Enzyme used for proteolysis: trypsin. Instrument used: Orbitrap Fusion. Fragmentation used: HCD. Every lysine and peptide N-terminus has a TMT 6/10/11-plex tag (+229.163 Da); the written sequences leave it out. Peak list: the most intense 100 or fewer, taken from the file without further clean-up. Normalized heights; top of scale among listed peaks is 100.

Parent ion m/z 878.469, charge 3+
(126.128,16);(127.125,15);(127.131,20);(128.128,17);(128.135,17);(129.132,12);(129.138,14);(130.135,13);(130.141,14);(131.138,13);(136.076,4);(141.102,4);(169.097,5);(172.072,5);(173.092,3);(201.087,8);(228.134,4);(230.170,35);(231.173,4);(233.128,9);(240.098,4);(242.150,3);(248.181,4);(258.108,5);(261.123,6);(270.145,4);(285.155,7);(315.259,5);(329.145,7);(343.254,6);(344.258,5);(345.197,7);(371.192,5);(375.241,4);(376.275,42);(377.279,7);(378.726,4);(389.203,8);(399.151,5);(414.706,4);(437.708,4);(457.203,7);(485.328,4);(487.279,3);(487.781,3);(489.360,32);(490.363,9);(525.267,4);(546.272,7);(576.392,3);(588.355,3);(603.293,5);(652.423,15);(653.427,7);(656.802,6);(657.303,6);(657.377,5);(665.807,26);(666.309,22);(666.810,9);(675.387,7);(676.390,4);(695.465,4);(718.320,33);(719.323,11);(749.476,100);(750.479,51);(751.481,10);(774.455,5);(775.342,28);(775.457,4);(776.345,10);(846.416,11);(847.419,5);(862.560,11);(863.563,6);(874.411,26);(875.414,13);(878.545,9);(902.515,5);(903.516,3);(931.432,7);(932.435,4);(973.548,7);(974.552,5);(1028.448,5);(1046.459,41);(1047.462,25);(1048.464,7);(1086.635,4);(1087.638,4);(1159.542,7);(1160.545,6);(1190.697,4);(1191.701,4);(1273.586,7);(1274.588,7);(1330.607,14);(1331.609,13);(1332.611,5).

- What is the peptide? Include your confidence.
  1. DSNGDGVGDLNGIAEQLPYLK: 99%

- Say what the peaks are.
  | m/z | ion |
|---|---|
| 376.275 | y1 |
| 489.360 | y2 |
| 652.423 | y3 |
| 749.476 | y4 |
| 375.241 | y4^2 |
| 862.560 | y5 |
| 1190.697 | y8 |
| 345.197 | b1 |
| 546.272 | b3 |
| 603.293 | b4 |
| 718.320 | b5 |
| 775.342 | b6 |
| 874.411 | b7 |
| 931.432 | b8 |
| 1046.459 | b9 |
| 1159.542 | b10 |
| 1273.586 | b11 |
| 1330.607 | b12 |
| 1028.448 | b9-H2O |
| 846.416 | a7 |
| 172.072 | NG internal |
| 173.092 | AE-CO internal |
| 201.087 | AE internal |
| 228.134 | LN internal |
| 233.128 | PY-CO internal |
| 240.098 | EQ-H2O internal |
| 242.150 | QL internal |
| 258.108 | EQ internal |
| 261.123 | PY internal |
| 285.155 | LNG internal |
| 329.145 | AEQ internal |
| 371.192 | EQL internal |
| 136.076 | Y immonium |
| 230.170 | tag ion |
| 126.128 | tag reporter |
| 127.125 | tag reporter |
| 127.131 | tag reporter |
| 128.128 | tag reporter |
| 128.135 | tag reporter |
| 129.132 | tag reporter |
| 129.138 | tag reporter |
| 130.135 | tag reporter |
| 130.141 | tag reporter |
| 131.138 | tag reporter |
| 231.173 | tag ion+i |
| 377.279 | y1+i |
| 490.363 | y2+i |
| 653.427 | y3+i |
| 719.323 | b5+i |
| 750.479 | y4+i |
| 751.481 | y4+2i |
| 776.345 | b6+i |
| 847.419 | a7+i |
| 863.563 | y5+i |
| 875.414 | b7+i |
| 932.435 | b8+i |
| 1047.462 | b9+i |
| 1048.464 | b9+2i |
| 1160.545 | b10+i |
| 1191.701 | y8+i |
| 1274.588 | b11+i |
| 1331.609 | b12+i |
| 1332.611 | b12+2i |

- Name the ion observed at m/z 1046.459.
  m/z 1046.459 corresponds to b9, i.e. the first 9 residues (DSNGDGVGD), charge 1+.